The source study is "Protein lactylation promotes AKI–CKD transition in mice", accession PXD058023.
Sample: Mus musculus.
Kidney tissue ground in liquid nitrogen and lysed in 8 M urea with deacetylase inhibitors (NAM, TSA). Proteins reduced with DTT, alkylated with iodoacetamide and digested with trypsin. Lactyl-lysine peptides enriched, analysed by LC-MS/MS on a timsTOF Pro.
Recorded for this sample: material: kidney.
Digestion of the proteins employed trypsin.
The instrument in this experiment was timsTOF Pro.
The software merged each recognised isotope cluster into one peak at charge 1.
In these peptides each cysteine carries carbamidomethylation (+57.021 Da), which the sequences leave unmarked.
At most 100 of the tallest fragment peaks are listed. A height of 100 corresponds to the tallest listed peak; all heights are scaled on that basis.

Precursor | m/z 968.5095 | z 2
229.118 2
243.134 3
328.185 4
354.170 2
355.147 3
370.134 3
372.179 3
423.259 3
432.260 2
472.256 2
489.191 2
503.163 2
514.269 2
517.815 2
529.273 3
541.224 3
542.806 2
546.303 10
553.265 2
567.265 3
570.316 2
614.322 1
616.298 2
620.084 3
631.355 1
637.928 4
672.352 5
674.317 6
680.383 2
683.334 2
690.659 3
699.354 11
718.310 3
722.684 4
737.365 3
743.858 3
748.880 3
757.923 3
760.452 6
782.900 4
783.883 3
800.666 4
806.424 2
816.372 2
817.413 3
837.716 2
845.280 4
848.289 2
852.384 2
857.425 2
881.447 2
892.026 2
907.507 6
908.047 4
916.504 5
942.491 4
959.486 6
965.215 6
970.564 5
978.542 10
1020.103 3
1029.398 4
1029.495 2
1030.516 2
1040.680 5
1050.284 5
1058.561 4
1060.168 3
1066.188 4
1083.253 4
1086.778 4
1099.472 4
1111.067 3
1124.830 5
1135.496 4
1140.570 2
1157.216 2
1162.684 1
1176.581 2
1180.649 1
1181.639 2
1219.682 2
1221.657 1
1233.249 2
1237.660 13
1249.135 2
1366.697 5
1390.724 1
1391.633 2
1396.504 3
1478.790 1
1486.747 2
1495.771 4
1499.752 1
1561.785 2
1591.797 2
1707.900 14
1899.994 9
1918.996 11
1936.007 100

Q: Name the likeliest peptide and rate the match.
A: EVVLEEGTTAFK(+86.04)NWVK
ID confidence: fairly high
Also possible: none in contention

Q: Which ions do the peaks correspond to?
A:
y3 432.260
y4 546.303
y6 907.507
y7 978.542
y9 1180.649
y10 1237.660
y11 1366.697
y12 1495.771
y14 1707.900
b2 229.118
b3 328.185
b5 570.316
b6 699.354
b8 857.425
b10 1029.495
b11 1176.581
b12 1390.724
y4-NH3 529.273
y13-NH3 1591.797
b4-H2O 423.259
b13-H2O 1486.747
precursor-H2O++ 959.486
precursor 1936.007
int. LEE 372.179

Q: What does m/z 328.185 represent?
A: The ion observed at m/z 328.185 is b3. It represents the first 3 residues (EVV), charge 1+.

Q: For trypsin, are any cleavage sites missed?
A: Count: 0.

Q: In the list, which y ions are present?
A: y3, y4, y6, y7, y9, y10, y11, y12 and y14.